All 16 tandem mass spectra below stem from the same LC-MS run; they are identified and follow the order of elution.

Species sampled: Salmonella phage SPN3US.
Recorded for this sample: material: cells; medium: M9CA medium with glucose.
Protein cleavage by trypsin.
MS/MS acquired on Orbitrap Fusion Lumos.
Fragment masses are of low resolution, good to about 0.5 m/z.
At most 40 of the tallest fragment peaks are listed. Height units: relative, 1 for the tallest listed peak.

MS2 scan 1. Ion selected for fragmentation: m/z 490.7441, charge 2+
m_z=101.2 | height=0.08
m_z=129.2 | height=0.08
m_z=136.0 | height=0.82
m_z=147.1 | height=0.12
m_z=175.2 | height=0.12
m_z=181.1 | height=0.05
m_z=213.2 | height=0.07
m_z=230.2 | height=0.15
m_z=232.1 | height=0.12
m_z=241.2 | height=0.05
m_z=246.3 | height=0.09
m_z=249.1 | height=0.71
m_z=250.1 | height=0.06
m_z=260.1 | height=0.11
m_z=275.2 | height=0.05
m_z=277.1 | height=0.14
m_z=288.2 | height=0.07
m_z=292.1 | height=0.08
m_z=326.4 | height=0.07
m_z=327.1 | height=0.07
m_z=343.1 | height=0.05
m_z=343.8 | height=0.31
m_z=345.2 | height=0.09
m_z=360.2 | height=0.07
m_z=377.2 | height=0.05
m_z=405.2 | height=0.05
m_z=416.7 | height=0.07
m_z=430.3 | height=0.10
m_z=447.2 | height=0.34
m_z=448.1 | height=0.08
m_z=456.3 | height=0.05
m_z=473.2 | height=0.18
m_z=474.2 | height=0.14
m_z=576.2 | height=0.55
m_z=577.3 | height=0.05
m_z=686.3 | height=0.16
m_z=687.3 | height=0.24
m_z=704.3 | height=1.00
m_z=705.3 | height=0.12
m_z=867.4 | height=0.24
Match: LYQESQGR (prob. 99%)
Calculated mass: 979.4723 Da | Mass error: +1.4 ppm | Observed mass: 979.474 Da
Annotation: y1 (175.2), y2 (232.1), y3 (360.2), y4 (447.2), y5 (576.2), y6 (704.3), y7 (867.4), b2 (277.1), b3 (405.2), y3-NH3 (343.1), y4-NH3 (430.3), y6-H2O (686.3), y6-NH3 (687.3), y6-H2O^2+ (343.8), b2-NH3 (260.1), a2 (249.1), a3 (377.2), immonium Y (136.0), y4 isotope (448.1), y5 isotope (577.3), y6 isotope (705.3)

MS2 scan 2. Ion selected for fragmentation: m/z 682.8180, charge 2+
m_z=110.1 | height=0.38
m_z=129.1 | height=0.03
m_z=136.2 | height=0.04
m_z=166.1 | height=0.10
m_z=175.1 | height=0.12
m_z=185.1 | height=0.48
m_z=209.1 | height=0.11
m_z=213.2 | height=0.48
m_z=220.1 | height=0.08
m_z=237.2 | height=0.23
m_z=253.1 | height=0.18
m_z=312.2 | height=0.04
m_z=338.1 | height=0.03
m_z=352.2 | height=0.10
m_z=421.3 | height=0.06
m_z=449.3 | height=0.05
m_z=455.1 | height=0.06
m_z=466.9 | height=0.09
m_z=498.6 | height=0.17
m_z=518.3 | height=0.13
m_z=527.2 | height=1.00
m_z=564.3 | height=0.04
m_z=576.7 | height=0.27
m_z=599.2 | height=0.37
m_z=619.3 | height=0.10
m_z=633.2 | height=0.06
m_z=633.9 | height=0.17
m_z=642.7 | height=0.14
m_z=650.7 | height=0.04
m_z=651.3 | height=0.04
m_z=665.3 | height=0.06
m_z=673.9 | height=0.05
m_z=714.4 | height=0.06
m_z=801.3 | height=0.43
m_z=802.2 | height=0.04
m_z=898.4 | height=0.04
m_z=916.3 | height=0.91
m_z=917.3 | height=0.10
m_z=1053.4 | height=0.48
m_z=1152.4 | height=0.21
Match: VIVHDSDTC(cam)YR (prob. 99%)
Calculated mass: 1363.6190 Da | Mass error: +1.8 ppm | Observed mass: 1363.621 Da
Annotation: y1 (175.1), y2 (338.1), y4 (599.2), y5 (714.4), y6 (801.3), y7 (916.3), y8 (1053.4), y8^2+ (527.2), y9 (1152.4), y9^2+ (576.7), b2 (213.2), b3 (312.2), b4 (449.3), b5 (564.3), b6 (651.3), y7-H2O (898.4), y8-H2O^2+ (518.3), a2 (185.1), a4 (421.3), p-H2O^2+ (673.9), immonium H (110.1), immonium Y (136.2), y6 isotope (802.2), y7 isotope (917.3)

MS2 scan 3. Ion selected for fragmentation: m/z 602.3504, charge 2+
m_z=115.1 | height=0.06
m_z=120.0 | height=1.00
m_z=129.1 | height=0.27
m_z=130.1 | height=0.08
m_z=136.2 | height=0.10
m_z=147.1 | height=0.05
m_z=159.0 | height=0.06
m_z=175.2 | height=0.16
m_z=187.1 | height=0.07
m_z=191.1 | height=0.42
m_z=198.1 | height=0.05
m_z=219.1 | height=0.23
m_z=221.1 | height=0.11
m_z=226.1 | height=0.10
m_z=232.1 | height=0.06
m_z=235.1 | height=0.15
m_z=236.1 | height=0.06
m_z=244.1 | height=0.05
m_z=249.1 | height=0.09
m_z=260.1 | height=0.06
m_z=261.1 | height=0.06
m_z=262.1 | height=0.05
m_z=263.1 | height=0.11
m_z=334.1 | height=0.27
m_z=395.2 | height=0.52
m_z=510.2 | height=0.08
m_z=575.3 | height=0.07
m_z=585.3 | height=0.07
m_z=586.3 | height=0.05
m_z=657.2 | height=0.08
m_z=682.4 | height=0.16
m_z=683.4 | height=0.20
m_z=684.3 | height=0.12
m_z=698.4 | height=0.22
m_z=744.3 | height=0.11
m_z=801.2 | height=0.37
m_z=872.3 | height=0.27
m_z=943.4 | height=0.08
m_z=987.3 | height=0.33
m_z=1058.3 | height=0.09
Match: YVMKPTLPVR (prob. 85%)
Calculated mass: 1202.6846 Da | Mass error: +1.4 ppm | Observed mass: 1202.686 Da
Annotation: y1 (175.2), y5 (585.3), y6 (682.4), b2 (263.1), a2 (235.1)

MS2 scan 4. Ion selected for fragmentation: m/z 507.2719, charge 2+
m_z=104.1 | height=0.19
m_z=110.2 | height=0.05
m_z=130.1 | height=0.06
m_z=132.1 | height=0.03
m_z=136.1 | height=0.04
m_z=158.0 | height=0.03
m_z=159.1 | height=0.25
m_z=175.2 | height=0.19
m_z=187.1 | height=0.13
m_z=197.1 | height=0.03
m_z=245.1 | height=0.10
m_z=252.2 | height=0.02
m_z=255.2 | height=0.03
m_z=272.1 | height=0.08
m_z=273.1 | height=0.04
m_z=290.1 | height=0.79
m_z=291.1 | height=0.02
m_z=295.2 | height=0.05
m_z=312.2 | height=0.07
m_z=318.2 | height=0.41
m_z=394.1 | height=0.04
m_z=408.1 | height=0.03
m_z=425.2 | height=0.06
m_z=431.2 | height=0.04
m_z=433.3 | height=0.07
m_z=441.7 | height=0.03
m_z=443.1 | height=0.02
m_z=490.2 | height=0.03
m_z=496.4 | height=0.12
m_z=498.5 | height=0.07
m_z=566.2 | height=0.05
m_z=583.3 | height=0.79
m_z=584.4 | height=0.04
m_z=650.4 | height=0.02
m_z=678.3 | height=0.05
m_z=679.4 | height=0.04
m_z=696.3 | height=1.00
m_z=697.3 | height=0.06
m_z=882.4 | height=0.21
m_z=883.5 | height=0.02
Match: MWLSAIHR (prob. 99%)
Calculated mass: 1012.5277 Da | Mass error: +1.6 ppm | Taxon: Salmonella phage | Observed mass: 1012.529 Da
Annotation: y1 (175.2), y2 (312.2), y3 (425.2), y4 (496.4), y5 (583.3), y6 (696.3), y7 (882.4), y7^2+ (441.7), b2 (318.2), b3 (431.2), y1-NH3 (158.0), y2-NH3 (295.2), y5-NH3 (566.2), y6-H2O (678.3), a2 (290.1), immonium H (110.2), immonium W (159.1), y5 isotope (584.4), y6 isotope (697.3), y7 isotope (883.5)

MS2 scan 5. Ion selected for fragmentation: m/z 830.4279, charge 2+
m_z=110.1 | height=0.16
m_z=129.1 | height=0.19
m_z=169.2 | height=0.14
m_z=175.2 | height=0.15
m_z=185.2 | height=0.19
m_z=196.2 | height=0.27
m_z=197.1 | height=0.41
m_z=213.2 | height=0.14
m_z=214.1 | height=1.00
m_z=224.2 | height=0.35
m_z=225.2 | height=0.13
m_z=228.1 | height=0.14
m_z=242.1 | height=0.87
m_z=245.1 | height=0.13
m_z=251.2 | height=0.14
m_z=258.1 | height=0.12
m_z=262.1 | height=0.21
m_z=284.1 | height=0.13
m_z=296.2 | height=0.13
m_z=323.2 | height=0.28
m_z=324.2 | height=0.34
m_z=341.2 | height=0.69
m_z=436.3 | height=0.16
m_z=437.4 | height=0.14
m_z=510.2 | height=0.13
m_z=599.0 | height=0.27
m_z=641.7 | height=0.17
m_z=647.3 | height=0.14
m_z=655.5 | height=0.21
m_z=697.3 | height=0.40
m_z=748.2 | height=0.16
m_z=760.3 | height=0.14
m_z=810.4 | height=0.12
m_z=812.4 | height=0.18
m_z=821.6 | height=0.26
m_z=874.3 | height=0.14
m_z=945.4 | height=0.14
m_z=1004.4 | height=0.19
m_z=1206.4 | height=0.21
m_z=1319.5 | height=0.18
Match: QLVLSDGHLHGGLANE (prob. 90%)
Calculated mass: 1658.8376 Da | Mass error: +2.2 ppm | Observed mass: 1658.841 Da
Annotation: y2 (262.1), y7 (697.3), y8 (810.4), y10 (1004.4), y12 (1206.4), y13 (1319.5), b2 (242.1), b3 (341.2), y2-NH3 (245.1), b2-H2O (224.2), b3-H2O (323.2), b3-NH3 (324.2), b4-H2O (436.3), b9-H2O (945.4), a2 (214.1), p-H2O^2+ (821.6), immonium H (110.1)

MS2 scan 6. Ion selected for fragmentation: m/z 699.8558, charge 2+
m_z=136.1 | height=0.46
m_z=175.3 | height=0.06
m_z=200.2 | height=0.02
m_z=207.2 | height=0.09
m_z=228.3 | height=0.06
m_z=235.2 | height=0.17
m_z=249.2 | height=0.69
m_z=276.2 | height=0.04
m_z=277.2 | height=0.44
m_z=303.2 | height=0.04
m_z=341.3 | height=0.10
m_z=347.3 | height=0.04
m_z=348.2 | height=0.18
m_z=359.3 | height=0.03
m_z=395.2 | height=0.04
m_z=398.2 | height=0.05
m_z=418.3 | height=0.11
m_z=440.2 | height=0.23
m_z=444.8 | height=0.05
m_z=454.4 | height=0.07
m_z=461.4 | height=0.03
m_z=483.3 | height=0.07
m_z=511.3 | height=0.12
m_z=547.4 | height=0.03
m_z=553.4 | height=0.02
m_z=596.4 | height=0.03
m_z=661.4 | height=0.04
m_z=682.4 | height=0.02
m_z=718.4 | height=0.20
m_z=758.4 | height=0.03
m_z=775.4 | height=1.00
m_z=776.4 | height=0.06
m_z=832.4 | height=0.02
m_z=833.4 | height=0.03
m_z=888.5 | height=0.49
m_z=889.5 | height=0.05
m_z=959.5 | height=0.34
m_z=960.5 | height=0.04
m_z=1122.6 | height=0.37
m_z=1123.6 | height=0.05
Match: YIYALGGNEAATR (prob. 99%)
Calculated mass: 1397.6939 Da | Mass error: +2.2 ppm | Observed mass: 1397.697 Da
Annotation: y1 (175.3), y2 (276.2), y3 (347.3), y4 (418.3), y5 (547.4), y6 (661.4), y7 (718.4), y8 (775.4), y9 (888.5), y9^2+ (444.8), y10 (959.5), y11 (1122.6), b2 (277.2), b3 (440.2), b4 (511.3), b11 (1123.6), y8-NH3 (758.4), a2 (249.2), a4 (483.3), a5 (596.4), y8 isotope (776.4), y9 isotope (889.5), y10 isotope (960.5)

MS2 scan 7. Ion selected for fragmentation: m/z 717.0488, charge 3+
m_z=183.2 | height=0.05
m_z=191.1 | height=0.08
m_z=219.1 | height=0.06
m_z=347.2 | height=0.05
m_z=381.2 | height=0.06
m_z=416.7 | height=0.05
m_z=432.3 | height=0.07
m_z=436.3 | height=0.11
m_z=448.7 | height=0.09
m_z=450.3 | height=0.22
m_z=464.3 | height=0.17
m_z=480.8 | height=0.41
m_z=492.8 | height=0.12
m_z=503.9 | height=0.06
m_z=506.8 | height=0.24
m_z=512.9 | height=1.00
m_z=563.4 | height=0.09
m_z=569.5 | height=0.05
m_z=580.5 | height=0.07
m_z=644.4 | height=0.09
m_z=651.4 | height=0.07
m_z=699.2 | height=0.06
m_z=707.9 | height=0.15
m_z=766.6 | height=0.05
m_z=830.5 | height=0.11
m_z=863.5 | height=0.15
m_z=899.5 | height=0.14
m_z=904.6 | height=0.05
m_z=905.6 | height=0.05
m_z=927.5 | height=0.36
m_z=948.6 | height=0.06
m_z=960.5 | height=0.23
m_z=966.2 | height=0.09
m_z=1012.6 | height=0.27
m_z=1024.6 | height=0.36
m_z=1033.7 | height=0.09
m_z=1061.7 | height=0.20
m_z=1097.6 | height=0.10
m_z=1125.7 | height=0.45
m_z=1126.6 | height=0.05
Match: M(ox)AQGERPLILPPDAPM(ox)RPK (prob. 90%)
Calculated mass: 2148.1184 Da | Mass error: +2.9 ppm | Observed mass: 2148.125 Da
Annotation: y5 (644.4), y7 (830.5), y8 (927.5), y8^2+ (464.3), y9 (1024.6), y9^2+ (512.9), y10^2+ (569.5), y17^2+ (966.2), b2 (219.1), b3 (347.2), b8 (899.5), b8^2+ (450.3), b9 (1012.6), b9^2+ (506.8), b10 (1125.7), b10^2+ (563.4), y9-H2O^2+ (503.9), b12-H2O^2+ (651.4), a2 (191.1), b10 isotope (1126.6)

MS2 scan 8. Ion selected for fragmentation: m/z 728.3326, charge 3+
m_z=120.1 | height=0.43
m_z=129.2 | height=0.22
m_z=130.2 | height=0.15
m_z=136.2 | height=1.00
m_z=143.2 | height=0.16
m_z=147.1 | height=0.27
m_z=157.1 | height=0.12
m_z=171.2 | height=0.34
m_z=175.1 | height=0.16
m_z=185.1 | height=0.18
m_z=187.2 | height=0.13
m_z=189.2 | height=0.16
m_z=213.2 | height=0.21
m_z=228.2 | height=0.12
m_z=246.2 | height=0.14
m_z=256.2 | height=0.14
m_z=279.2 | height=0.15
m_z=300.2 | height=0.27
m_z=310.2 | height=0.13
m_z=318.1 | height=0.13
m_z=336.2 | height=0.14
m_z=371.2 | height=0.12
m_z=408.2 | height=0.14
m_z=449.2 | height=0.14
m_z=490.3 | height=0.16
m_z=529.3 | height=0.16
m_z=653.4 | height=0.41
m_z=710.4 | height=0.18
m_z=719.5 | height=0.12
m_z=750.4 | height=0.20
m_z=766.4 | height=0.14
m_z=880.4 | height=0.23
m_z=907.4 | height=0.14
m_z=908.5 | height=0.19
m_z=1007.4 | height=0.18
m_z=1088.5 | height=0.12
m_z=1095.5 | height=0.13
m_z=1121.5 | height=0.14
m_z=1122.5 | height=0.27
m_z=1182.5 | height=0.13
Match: STEAGGSYTFSSQNIYDEVK (prob. 99%)
Calculated mass: 2181.9702 Da | Mass error: +2.6 ppm | Observed mass: 2181.976 Da
Annotation: y1 (147.1), y2 (246.2), y4 (490.3), y5 (653.4), y6 (766.4), y7 (880.4), y9 (1095.5), y10 (1182.5), b2 (189.2), b3 (318.1), b11 (1088.5), y1-H2O (129.2), y2-H2O (228.2), b2-H2O (171.2), b3-H2O (300.2), b4-H2O (371.2), immonium F (120.1), immonium Y (136.2)

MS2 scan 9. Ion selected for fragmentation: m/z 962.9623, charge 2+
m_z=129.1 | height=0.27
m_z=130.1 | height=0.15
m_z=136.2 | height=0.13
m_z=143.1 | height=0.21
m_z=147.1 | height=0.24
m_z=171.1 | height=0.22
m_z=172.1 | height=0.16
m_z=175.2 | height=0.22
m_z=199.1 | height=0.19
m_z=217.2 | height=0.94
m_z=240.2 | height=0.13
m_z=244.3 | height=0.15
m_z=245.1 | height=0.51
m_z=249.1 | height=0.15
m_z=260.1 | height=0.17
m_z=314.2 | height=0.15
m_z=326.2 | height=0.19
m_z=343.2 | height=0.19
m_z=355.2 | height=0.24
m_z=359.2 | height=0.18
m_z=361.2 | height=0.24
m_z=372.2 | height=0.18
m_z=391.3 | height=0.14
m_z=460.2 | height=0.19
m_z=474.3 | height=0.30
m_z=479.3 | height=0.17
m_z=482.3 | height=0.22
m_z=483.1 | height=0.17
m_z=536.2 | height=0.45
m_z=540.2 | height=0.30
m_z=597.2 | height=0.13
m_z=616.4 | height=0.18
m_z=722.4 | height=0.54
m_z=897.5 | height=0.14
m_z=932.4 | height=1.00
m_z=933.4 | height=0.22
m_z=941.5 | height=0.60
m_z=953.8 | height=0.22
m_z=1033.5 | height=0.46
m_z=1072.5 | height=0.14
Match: MLNDPTGYTPIWGGSTSK (prob. 99%)
Calculated mass: 1923.9037 Da | Mass error: +3.3 ppm | Taxon: Salmonella phage | Observed mass: 1923.910 Da
Annotation: y1 (147.1), y5 (479.3), y6 (536.2), y7 (722.4), y9 (932.4), y10 (1033.5), y17^2+ (897.5), b2 (245.1), b3 (359.2), b4 (474.3), y1-H2O (129.1), b10-H2O (1072.5), a2 (217.2), immonium Y (136.2), y9 isotope (933.4)

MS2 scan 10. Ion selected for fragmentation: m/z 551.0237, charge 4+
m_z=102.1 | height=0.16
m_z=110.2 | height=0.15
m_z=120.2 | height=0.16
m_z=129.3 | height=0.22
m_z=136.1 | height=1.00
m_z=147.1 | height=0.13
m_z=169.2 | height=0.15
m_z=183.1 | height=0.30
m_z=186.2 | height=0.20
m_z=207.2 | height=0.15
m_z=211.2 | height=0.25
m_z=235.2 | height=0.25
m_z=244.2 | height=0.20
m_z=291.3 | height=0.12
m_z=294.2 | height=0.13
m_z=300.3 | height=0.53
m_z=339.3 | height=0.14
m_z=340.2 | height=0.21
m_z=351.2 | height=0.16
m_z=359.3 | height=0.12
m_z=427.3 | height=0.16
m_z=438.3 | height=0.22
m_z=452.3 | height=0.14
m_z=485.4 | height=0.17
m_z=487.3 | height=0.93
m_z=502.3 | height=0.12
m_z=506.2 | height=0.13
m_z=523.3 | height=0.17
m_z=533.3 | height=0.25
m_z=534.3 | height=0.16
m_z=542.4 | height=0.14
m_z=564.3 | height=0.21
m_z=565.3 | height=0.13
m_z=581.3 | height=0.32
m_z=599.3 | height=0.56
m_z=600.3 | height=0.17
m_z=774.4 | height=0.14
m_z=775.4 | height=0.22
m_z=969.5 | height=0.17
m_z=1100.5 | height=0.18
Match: GQYGHVVIDMYPLEPGSNPK (prob. 90%)
Calculated mass: 2200.0623 Da | Mass error: +1.5 ppm | Observed mass: 2200.066 Da
Annotation: y1 (147.1), y2 (244.2), y5 (502.3), y6 (599.3), y6^2+ (300.3), b2 (186.2), b9 (969.5), b9^2+ (485.4), b10 (1100.5), y3-H2O (340.2), y4-H2O (427.3), y6-H2O (581.3), b2-NH3 (169.2), immonium H (110.2), immonium Y (136.1), y6 isotope (600.3)

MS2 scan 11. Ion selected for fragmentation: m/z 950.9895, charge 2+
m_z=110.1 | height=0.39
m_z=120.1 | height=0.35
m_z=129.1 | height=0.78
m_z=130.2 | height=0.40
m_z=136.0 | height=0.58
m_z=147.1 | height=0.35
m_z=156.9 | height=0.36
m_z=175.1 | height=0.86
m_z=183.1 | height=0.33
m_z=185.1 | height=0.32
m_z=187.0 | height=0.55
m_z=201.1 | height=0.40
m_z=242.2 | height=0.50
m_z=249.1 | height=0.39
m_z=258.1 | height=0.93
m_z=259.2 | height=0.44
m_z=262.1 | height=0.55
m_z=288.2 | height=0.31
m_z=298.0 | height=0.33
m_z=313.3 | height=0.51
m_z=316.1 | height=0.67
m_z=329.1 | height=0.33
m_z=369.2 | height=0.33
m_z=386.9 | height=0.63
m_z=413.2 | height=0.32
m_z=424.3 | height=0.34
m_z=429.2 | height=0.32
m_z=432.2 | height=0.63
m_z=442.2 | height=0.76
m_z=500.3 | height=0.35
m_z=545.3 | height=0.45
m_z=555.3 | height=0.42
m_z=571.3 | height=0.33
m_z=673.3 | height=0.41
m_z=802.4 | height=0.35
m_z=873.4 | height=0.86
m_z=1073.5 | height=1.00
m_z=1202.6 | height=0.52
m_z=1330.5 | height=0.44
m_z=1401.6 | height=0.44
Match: AGEELAQESIAEQLGLSR (prob. 99%)
Calculated mass: 1899.9538 Da | Mass error: +5.6 ppm | Observed mass: 1899.964 Da
Annotation: y1 (175.1), y2 (262.1), y4 (432.2), y5 (545.3), y6 (673.3), y7 (802.4), y8 (873.4), y10 (1073.5), y11 (1202.6), y12 (1330.5), y13 (1401.6), b2 (129.1), b3 (258.1), b5 (500.3), b6 (571.3), b4-H2O (369.2)

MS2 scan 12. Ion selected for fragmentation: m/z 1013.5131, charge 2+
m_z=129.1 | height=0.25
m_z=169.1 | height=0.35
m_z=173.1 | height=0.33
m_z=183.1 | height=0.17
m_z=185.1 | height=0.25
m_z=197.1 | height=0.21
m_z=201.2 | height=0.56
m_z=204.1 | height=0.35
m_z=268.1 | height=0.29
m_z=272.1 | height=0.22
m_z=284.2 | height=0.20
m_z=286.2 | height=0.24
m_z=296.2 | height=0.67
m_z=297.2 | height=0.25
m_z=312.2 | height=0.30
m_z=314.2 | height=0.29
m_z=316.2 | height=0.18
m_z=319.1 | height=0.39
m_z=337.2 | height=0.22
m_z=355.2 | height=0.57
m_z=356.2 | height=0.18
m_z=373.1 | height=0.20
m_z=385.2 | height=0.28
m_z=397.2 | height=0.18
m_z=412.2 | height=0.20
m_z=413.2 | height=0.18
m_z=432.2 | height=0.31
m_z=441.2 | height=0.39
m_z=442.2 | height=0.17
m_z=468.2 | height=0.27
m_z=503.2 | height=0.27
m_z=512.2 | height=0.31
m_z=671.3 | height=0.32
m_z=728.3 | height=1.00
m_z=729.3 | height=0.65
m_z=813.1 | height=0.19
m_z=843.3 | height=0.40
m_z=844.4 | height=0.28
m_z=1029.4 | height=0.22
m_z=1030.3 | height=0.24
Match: LSLATPVDEAWDGPAALDGK (prob. 99%)
Calculated mass: 2025.0055 Da | Mass error: +3.0 ppm | Observed mass: 2025.012 Da
Annotation: y2 (204.1), y3 (319.1), y4 (432.2), y5 (503.2), y7 (671.3), y8 (728.3), y9 (843.3), y10 (1029.4), b2 (201.2), b3 (314.2), b4 (385.2), y1-H2O (129.1), b2-H2O (183.1), b3-H2O (296.2), b5-H2O (468.2), a2 (173.1), a3 (286.2)

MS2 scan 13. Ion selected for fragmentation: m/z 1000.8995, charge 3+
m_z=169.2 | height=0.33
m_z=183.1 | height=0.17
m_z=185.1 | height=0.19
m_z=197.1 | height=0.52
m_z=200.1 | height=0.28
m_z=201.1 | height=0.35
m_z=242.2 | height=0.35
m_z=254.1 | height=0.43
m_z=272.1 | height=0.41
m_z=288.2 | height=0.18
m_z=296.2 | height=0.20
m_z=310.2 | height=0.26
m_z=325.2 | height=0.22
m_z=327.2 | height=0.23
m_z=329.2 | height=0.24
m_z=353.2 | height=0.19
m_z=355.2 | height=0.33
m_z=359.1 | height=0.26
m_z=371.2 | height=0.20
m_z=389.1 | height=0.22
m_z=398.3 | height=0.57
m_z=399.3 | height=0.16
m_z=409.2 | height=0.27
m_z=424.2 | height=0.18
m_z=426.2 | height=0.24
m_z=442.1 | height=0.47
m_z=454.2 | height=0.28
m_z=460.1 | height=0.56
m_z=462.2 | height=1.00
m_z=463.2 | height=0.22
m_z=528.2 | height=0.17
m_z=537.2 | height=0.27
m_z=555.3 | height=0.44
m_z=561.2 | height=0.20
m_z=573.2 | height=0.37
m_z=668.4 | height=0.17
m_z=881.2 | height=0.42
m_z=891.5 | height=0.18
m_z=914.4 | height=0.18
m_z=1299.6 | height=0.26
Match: TSAEAILTTGPVVPVIVVNKLEHAVPM(ox)AK (prob. 90%)
Calculated mass: 2999.6729 Da | Mass error: +1.2 ppm | Observed mass: 2999.677 Da
Annotation: y3^2+ (183.1), y4 (462.2), y5 (561.2), y16^2+ (881.2), b4 (389.1), b5 (460.1), b6 (573.2), y2-H2O (200.1), y2-NH3 (201.1), b3-H2O (242.2), b4-H2O (371.2), b5-H2O (442.1), b7-H2O (668.4), b6-H2O or y15^3+ (555.3), y4 isotope (463.2)

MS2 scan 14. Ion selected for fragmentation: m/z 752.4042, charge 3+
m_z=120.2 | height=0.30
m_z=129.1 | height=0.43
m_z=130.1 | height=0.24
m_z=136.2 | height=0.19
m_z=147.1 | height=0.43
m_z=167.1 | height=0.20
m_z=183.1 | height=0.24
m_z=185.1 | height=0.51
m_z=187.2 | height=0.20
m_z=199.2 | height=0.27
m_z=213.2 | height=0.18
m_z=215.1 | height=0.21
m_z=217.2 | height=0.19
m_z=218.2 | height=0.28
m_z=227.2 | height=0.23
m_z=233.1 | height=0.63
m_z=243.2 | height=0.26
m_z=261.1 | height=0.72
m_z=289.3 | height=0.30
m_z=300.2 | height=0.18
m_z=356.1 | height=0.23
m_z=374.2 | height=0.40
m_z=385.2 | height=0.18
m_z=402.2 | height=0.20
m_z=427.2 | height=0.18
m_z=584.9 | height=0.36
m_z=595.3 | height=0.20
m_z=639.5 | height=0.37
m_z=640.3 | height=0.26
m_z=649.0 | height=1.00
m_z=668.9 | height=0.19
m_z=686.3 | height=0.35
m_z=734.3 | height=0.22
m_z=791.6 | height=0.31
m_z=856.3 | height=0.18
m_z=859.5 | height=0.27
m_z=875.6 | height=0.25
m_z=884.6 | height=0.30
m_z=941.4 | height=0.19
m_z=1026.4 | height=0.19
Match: LGVDPLTC(cam)VALEDSVNGLIAAK (prob. 90%)
Calculated mass: 2254.1879 Da | Mass error: +1.3 ppm | Observed mass: 2254.191 Da
Annotation: y1 (147.1), y2 (218.2), y3 (289.3), y4 (402.2), y7 (686.3), b4 (385.2), b6 (595.3), b8 (856.3), b10 (1026.4), y1-H2O (129.1)

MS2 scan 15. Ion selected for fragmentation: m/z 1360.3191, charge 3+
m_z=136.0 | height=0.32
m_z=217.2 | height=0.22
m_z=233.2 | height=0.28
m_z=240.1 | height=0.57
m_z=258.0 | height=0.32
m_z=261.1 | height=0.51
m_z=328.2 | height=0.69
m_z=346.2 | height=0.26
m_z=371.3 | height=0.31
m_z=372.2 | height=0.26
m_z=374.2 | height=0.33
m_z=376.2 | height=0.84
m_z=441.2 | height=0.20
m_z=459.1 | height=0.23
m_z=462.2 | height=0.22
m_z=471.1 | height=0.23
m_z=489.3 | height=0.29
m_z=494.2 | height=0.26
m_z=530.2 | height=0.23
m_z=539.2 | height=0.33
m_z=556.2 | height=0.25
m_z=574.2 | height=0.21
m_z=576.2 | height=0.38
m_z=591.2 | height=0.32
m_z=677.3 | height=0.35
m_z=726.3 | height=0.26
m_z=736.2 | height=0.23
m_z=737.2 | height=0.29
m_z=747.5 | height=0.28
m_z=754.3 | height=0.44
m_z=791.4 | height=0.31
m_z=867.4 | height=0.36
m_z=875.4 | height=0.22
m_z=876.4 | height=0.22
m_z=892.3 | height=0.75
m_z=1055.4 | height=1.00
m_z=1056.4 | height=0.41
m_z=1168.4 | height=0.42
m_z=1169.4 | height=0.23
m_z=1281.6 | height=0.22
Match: GSIIANMLQEHDNPFTLYPYDTNYLIYTNTSDLNK (prob. 90%)
Calculated mass: 4077.9306 Da | Mass error: +1.2 ppm | Observed mass: 4077.935 Da
Annotation: y2 (261.1), y3 (374.2), y4 (489.3), y5 (576.2), y6 (677.3), y7 (791.4), y8 (892.3), y9 (1055.4), y10 (1168.4), y11 (1281.6), b3 (258.0), b4 (371.3), b6 (556.2), y4-H2O (471.1), y8-NH3 (875.4), b3-H2O (240.1), b6-NH3 (539.2), immonium Y (136.0), y9 isotope (1056.4), y10 isotope (1169.4)

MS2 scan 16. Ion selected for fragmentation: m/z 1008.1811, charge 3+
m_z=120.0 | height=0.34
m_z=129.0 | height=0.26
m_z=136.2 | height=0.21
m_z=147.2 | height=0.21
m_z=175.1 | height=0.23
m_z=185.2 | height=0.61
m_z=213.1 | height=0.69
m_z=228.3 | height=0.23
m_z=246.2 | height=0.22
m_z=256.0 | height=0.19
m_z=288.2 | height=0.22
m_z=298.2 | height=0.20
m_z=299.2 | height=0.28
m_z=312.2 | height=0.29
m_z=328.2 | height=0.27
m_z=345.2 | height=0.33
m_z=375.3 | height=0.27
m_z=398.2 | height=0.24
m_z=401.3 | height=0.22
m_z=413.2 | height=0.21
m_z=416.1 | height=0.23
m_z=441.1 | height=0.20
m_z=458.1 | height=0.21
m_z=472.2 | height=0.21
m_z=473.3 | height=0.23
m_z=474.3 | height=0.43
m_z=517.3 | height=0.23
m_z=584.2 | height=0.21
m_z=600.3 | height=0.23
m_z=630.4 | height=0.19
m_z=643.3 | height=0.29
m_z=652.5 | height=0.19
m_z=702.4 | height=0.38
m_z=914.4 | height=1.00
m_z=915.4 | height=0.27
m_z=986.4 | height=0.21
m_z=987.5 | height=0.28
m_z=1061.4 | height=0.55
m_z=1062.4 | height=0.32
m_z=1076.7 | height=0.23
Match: TTAAAC(cam)LM(ox)TEAPSFANQAALTELGIQVVK (prob. 90%)
Calculated mass: 3021.5151 Da | Mass error: +2.1 ppm | Observed mass: 3021.521 Da
Annotation: y1 (147.2), y2 (246.2), y3 (345.2), y4 (473.3), y6 (643.3), y9 (986.4), b5 (416.1), y3-NH3 (328.2), b3-H2O (256.0), b5-H2O (398.2), a2 (175.1), immonium F (120.0)